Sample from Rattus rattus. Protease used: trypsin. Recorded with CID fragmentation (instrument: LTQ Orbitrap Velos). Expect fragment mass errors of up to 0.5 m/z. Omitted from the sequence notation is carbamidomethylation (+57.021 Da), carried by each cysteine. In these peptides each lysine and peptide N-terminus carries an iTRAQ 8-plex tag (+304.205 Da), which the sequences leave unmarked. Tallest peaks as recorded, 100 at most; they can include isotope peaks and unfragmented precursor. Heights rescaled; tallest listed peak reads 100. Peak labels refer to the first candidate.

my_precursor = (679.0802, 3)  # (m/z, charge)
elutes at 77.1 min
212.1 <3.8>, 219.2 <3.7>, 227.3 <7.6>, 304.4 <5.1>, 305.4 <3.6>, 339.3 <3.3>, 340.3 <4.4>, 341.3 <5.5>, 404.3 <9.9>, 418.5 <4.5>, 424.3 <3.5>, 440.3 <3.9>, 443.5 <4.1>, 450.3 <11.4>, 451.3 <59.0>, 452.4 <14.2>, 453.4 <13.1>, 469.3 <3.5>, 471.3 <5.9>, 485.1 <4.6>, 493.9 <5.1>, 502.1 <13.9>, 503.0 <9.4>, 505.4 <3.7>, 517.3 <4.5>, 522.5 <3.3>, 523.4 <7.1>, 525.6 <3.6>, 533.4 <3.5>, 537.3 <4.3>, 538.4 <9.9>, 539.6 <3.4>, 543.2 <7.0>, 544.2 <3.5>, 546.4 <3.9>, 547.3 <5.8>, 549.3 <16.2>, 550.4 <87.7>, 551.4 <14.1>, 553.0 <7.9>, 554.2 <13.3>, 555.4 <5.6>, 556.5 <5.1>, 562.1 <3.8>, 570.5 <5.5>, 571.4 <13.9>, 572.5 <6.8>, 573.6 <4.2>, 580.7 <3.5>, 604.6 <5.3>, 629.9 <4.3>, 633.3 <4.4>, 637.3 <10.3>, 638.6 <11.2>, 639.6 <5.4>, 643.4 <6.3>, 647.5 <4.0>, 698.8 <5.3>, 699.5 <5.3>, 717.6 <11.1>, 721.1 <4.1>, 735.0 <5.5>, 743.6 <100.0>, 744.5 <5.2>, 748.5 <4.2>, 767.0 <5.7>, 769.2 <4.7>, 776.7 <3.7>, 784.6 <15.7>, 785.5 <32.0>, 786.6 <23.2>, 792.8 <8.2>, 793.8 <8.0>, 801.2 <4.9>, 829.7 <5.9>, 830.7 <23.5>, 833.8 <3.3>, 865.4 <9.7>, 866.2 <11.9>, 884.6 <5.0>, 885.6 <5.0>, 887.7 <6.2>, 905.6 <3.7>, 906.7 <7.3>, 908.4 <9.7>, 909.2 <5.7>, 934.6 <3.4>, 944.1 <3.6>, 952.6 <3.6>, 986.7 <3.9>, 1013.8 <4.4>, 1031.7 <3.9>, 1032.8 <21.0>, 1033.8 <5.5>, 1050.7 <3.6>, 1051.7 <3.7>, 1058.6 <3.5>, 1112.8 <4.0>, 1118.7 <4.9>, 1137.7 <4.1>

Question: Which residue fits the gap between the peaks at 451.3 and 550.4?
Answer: A gap of 99.1 fits valine (V), residue mass 99.1.

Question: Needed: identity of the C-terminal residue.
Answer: Lysine, i.e. K.

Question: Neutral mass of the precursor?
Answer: Subtract 1.00728 from the m/z and multiply the result by 3: 2034.219 Da.

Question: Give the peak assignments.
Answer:
m/z 451.3: y1 +K
m/z 550.4: y2 +V
m/z 906.7: y5 +ENI
m/z 502.1: y6++ +P
m/z 1118.7: y7 +D
m/z 404.3: b1 +V
m/z 717.6: b4 +VTL
m/z 830.7: b5 +L
m/z 1032.8: b7 +SD
m/z 743.6: b11++
m/z 792.8: b12++ +V
m/z 450.3: b6-H2O++
m/z 452.4: y1 isotope
m/z 551.4: y2 isotope
m/z 1033.8: b7 isotope

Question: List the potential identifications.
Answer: VVTLLSDPENIVK
Match confidence: very strong, 99%

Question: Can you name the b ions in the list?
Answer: b1, b4, b5, b7, b11 and b12.